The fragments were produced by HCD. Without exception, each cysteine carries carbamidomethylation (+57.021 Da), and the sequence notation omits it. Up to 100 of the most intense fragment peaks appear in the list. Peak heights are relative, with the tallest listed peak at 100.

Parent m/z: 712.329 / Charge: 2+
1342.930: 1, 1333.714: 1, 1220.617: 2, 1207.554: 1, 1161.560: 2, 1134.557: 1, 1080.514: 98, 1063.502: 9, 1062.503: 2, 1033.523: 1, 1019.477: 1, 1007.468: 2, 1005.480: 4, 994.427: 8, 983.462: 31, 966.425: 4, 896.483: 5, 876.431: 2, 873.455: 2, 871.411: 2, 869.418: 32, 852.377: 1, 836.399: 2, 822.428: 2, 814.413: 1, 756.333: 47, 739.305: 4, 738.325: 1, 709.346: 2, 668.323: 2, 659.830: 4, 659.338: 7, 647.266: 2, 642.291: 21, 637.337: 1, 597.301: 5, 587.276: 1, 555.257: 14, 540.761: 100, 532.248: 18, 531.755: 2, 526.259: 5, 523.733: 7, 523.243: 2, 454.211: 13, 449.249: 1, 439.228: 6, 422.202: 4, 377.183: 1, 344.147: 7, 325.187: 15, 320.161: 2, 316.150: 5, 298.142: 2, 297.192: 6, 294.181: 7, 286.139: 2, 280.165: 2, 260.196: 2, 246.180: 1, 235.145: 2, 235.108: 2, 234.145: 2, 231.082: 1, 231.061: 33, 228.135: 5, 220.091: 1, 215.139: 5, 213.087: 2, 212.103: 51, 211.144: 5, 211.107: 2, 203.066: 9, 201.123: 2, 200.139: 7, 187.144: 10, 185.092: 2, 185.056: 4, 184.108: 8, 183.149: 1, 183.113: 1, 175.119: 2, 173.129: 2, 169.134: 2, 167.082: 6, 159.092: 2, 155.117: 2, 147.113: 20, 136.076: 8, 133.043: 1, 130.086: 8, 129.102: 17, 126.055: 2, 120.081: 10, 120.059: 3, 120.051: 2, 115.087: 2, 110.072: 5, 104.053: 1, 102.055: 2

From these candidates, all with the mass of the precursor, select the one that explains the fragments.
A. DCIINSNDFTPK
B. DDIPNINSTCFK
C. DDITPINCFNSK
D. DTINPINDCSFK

B, peptide DDIPNINSTCFK. Count of matched b and y ions: 1 for A, 14 for B, 7 for C and 3 for D.

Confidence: firm, 99%
Identified fragments:
y9(2+)	540.761
y9	1080.514
internal PN	212.103
y6	756.333
b2	231.061
y7	869.418
y8	983.462
y5	642.291
y1	147.113
y9-NH3(2+)	532.248
y1-H2O	129.102
internal IPN	325.187
y4	555.257
y3	454.211
immonium F	120.081
a2	203.066
internal PN-CO	184.108
y1-NH3	130.086
y2	294.181
internal NI-CO	200.139
b3	344.147
internal PNIN	439.228
internal NI	228.135
internal PNINS	526.259
internal IP	211.144
a3	316.150
y10(2+)	597.301
y8-NH3	966.425
y6-NH3	739.305
y9-H2O	1062.503
y9-H2O(2+)	531.755
b6	668.323
immonium C(cam)	133.043
y6-H2O	738.325
internal IP-CO	183.149
b8-NH3	852.377